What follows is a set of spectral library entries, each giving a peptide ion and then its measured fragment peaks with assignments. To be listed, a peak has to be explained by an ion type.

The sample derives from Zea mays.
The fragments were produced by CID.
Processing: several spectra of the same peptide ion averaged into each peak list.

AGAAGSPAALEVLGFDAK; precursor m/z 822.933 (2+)
[387.190]=2113 a(6)
[397.174]=6116 b(6)-H2O
[415.187]=5965 b(6)
[482.253]=1320 int. PAALE
[537.258]=3722 y(5)
[583.272]=2035 b(8)
[615.830]=4577 y(12)++
[636.303]=925 b(9)-H2O
[650.341]=3835 y(6)
[654.312]=2681 b(9)
[659.343]=1709 y(13)++
[749.407]=2386 y(7)
[767.395]=1581 b(10)
[813.917]=5275 precursor-H2O++
[814.414]=6301 precursor-NH3++
[878.449]=4235 y(8)
[991.531]=3559 y(9)
[995.499]=1116 b(12)
[1062.571]=2167 y(10)
[1133.604]=1313 y(11)
[1230.657]=10000 y(12)
[1317.683]=1031 y(13)
[1374.711]=1520 y(14)
[1375.712]=1872 y(14) isotope
Estimated confidence: 0.99

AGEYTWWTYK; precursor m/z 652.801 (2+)
[258.106]=860 b(3)
[310.173]=699 y(2)
[411.219]=2874 y(3)
[421.164]=312 b(4)
[522.212]=908 b(5)
[524.244]=719 y(7)++
[575.254]=495 int. TWWT
[597.295]=4700 y(4)
[643.788]=1768 precursor-H2O++
[690.284]=735 b(6)-H2O
[783.368]=5488 y(5)
[866.400]=700 y(6)-H2O
[884.419]=10000 y(6)
[1029.471]=676 y(7)-H2O
[1047.481]=6021 y(7)
[1176.519]=972 y(8)
[1233.546]=1144 y(9)
Estimated confidence: 0.99

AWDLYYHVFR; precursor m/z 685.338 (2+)
[258.125]=767 b(2)
[322.178]=1282 y(2)
[373.145]=6946 b(3)
[374.142]=684 b(3) isotope
[421.248]=1138 y(3)
[464.186]=649 int. YYH
[486.229]=1546 b(4)
[499.254]=1833 y(7)++
[556.771]=750 y(8)++
[557.272]=830 y(8)++ isotope
[558.306]=3654 y(4)
[598.268]=879 b(9)++
[641.294]=1109 y(9)-NH3++
[649.303]=1707 b(5)
[649.814]=2620 y(9)++
[676.320]=655 precursor-H2O++
[721.369]=5937 y(5)
[884.435]=10000 y(6)
[997.514]=2746 y(7)
[1048.463]=2068 b(8)
[1112.547]=7093 y(8)
[1195.547]=626 b(9)
Estimated confidence: 0.99

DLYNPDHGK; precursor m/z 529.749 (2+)
[195.085]=377 int. HG
[201.122]=1025 a(2)
[278.104]=545 int. YN
[327.123]=343 int. NPD
[341.187]=1082 y(3)
[342.184]=500 y(3) isotope
[350.139]=484 int. PDH
[392.177]=1172 b(3)
[407.164]=475 y(7)-NH3++
[456.218]=461 y(4)
[456.687]=318 b(8)++
[472.232]=325 y(8)++
[490.185]=404 int. YNPD
[535.249]=1654 y(5)-H2O
[553.265]=10000 y(5)
[603.261]=227 b(5)
[649.296]=753 y(6)-H2O
[650.280]=848 y(6)-NH3
[667.305]=7324 y(6)
[812.359]=1061 y(7)-H2O
[813.336]=1157 y(7)-NH3
[830.367]=7222 y(7)
Estimated confidence: 0.99

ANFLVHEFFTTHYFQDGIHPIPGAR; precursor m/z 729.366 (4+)
[333.150]=1579 b(3)
[365.208]=974 int. PIPG
[400.224]=3463 y(4)
[446.234]=1302 b(4)
[459.264]=1875 y(9)++
[513.306]=1496 y(5)
[528.267]=1339 b(5)-NH3
[545.300]=4108 b(5)
[580.803]=816 y(11)++
[610.358]=10000 y(6)
[683.088]=1069 y(23)++++
[722.851]=2031 b(12)++
[725.110]=3534 precursor-NH3++++
[725.354]=1875 precursor-NH3++++ isotope
[725.601]=2087 precursor-NH3++++ 2nd isotope
[735.867]=2309 y(13)++
[745.024]=1636 y(19)+++
[747.418]=2029 y(7)
[790.709]=3805 y(20)+++
[804.390]=2037 b(13)++
[804.891]=2849 b(13)++ isotope
[805.404]=1673 b(13)++ 2nd isotope
[823.729]=3392 y(21)+++
[958.476]=959 b(8)
[999.443]=1774 b(16)++
[1027.964]=1759 b(17)++
[1052.522]=515 y(18)++
[1084.513]=1938 b(18)++
Estimated confidence: 0.99